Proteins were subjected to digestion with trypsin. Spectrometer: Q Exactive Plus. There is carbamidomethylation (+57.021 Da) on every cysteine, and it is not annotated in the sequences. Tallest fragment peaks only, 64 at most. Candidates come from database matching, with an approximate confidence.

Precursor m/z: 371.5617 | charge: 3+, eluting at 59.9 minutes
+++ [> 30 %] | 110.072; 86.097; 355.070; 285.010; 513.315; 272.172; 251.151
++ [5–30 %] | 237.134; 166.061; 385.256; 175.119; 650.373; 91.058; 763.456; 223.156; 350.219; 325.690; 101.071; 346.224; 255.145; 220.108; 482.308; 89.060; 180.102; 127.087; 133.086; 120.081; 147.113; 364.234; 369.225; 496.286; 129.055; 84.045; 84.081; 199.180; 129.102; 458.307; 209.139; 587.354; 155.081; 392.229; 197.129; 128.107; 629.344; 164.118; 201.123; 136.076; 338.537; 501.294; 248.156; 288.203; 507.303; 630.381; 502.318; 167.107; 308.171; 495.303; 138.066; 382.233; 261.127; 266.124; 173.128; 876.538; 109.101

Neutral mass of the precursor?
Multiplying (m/z − 1.00728) by 3 gives a neutral mass of 1111.663 Da.

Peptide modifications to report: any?
No, there is none to report.

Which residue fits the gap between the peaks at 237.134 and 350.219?
Subtraction gives 113.085, which matches the residue mass of leucine or isoleucine (L/I) (113.084).

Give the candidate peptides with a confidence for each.
VHLLHQLPR [99%]

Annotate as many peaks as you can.
84.045 is immonium Q-NH3, 86.097 is immonium L/I, 101.071 is immonium Q, 110.072 is immonium H, 175.119 is y1, 209.139 is a2, 223.156 is internal HL-CO, 237.134 is b2, 251.151 is internal HL, 255.145 is y2-NH3, 266.124 is internal HQ, 272.172 is y2, 325.690 is y5(2+), 338.537 is y8(3+), 350.219 is b3, 364.234 is internal HLL, 382.233 is y6(2+), 385.256 is y3, 495.303 is y4-H2O, 496.286 is y4-NH3, 501.294 is internal HLLH, 507.303 is y8(2+), 513.315 is y4, 650.373 is y5, 763.456 is y6, 876.538 is y7